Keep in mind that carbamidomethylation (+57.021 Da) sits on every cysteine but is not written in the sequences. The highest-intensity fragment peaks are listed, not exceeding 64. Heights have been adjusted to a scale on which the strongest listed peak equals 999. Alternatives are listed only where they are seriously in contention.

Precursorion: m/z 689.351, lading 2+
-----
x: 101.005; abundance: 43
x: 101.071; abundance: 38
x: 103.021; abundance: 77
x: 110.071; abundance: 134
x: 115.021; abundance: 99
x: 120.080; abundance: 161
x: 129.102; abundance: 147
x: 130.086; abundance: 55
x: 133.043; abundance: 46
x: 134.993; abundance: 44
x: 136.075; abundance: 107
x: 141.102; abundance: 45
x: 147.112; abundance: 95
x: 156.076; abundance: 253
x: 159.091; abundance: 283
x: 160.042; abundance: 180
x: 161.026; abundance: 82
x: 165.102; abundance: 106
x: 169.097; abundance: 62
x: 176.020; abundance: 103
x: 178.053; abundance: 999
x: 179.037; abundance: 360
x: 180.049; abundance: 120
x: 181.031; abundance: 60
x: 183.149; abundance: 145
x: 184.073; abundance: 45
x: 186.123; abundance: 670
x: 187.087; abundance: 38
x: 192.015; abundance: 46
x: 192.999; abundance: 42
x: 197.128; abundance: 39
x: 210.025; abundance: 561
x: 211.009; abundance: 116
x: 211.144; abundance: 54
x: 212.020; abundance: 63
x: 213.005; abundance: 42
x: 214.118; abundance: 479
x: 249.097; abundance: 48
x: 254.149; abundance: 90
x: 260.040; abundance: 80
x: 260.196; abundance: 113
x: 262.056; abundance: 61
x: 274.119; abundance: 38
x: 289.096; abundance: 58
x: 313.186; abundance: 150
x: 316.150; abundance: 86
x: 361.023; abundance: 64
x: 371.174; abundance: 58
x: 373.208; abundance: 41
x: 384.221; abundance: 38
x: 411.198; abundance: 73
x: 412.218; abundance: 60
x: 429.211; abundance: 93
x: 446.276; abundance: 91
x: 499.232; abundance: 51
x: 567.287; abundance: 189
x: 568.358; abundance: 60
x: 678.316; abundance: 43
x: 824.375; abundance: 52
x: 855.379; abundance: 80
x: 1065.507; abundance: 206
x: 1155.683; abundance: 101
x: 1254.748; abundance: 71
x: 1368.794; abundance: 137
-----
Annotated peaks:
ion	m/z
y1	156.08
y6	567.29
y8	855.38
y10	1065.51
b2	214.12
b3	313.19
y7-NH3	678.32
a2	186.12
int. PIC	371.17
int. PSAGV	412.22
int. PICQ	499.23
Imm-Q	101.07
Imm-H	110.07
Imm-C(cam)	133.04
Best candidate: NVVPICQPSAGVH
Probability: 0.65

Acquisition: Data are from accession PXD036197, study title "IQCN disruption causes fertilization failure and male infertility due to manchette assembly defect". The sample was sourced from Mus musculus. The sample: strain: C57BL/6J; material: testis; time: 8 weeks of age; extract: calmodulin immunoprecipitation eluate. Proteins were digested with trypsin. For these measurements the instrument was Q Exactive HF. Charge deconvolution was applied to those fragments whose charge was readable.